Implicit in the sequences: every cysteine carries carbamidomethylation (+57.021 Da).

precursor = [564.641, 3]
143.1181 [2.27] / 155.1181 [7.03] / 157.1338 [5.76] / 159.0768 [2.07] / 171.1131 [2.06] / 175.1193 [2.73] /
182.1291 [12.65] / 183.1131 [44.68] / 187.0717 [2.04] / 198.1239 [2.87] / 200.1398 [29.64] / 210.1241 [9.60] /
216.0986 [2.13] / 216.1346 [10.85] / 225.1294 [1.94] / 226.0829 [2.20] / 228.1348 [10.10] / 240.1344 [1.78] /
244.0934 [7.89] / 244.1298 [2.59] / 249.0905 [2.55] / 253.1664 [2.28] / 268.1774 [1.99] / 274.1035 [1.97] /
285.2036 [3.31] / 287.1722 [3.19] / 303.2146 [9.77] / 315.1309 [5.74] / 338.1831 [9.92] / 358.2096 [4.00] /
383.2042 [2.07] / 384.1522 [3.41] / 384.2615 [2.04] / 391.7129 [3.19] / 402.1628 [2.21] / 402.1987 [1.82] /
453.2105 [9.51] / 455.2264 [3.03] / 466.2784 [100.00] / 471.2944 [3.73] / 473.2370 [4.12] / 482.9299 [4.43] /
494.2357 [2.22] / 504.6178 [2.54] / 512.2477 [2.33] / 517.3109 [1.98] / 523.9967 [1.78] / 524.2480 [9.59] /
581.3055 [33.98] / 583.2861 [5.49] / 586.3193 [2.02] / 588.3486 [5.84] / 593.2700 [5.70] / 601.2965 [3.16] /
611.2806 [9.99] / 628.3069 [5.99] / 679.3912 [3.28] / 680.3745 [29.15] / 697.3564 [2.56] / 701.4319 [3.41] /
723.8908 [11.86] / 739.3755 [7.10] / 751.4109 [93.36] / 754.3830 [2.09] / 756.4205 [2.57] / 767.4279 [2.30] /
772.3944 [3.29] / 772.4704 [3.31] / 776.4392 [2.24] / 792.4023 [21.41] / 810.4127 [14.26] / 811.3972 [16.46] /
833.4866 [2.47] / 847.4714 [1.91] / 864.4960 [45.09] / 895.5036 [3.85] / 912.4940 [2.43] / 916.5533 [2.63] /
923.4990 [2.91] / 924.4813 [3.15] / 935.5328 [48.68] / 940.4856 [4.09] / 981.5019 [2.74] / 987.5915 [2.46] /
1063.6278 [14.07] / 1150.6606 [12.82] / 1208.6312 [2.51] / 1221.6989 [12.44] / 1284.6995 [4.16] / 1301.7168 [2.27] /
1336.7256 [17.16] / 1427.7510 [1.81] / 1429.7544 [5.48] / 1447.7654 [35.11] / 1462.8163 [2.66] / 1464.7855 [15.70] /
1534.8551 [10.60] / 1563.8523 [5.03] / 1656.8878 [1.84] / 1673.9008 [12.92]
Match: QVQDASKAIAVDKRY
Reliability: confident, 99%
PTMs: none | Molecular formula: C73H122N22O24 | Monoisotopic mass: 1690.9002 Da | Share of listed intensity explained: 72% | Cleavages seen: 13 of 14 | Measured neutral mass: 1690.901 Da
Annotation: int AV-CO (143.1181); int AS (159.0768); int AV (171.1131); int DA (187.0717); int SK-H2O (198.1239); a2 (200.1398); b2-H2O (210.1241); int QD-CO (216.0986); int SK (216.1346); y3-NH3++ (225.1294); b2 (228.1348); int QD (244.0934); int DK (244.1298); int DAS (274.1035); int KR (285.2036); int ASK (287.1722); int QDA (315.1309); y2 (338.1831); int ASKA (358.2096); int KAIA (384.2615); int QDAS (402.1628); int DASK (402.1987); b4-H2O (453.2105); y3 (466.2784); b5-H2O (524.2480); y4 (581.3055); b6-H2O (611.2806); y5 (680.3745); y13-H2O++ (723.8908); b7-H2O (739.3755); y6 (751.4109); b8-H2O (810.4127); b8-NH3 (811.3972); y7-NH3 (847.4714); y7 (864.4960); b9-H2O (923.4990); b9-NH3 (924.4813); y8 (935.5328); y9 (1063.6278); y10 (1150.6606); b12-H2O (1208.6312); y11 (1221.6989); y12 (1336.7256); y13-NH3 (1447.7654); y13 (1464.7855); y14 (1563.8523)

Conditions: The sample was sourced from Caenorhabditis elegans. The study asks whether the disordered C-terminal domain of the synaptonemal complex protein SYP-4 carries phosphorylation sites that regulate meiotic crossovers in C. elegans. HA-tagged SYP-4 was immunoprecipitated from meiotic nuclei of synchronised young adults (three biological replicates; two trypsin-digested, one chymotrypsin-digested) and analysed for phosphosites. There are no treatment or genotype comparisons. Sample details: strain: syp-4::ha(ie29); gfp::cosa-1(meIs8); genotype: HA-tagged SYP-4, GFP-tagged COSA-1; material: meiotic nuclei from germline; time: young adult (48 hours after L1); medium: peptone-enriched nematode growth medium with E. coli OP50; treatment: bait: anti-HA antibody (SYP-4::HA); extract: anti-HA immunoprecipitation, in-gel digestion. Cleavage enzyme: chymotrypsin.